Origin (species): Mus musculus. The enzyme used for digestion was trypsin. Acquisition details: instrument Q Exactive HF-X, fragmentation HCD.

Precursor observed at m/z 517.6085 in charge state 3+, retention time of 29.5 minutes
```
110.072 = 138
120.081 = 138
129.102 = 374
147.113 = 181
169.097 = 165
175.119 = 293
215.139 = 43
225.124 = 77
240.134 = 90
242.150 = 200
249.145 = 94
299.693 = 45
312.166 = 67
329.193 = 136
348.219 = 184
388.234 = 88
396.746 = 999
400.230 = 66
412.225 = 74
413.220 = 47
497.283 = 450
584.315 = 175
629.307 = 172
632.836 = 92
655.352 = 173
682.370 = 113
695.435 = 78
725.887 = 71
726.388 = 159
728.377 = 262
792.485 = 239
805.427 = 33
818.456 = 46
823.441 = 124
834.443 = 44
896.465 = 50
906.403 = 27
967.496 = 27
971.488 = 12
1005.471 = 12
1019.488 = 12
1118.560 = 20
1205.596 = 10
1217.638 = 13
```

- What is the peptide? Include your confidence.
  KPMSANVPAASPAPGR
Assignment confidence: high, 99%

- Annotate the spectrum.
  internal PA: 169.097
y(1): 175.119
internal PAA: 240.134
y(5) 2+: 249.145
y(3)-NH3: 312.166
y(3): 329.193
y(4): 400.230
y(9) 2+: 412.225
b(8) 2+: 413.220
y(5): 497.283
y(6): 584.315
b(6): 629.307
y(7): 655.352
y(8): 726.388
b(7): 728.377
y(9)-H2O: 805.427
y(9): 823.441
b(9): 896.465
b(10): 967.496
b(13)-NH3: 1205.596

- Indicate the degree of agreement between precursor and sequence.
  The calculated m/z comes out at 517.6084, for an error of +0.1 ppm.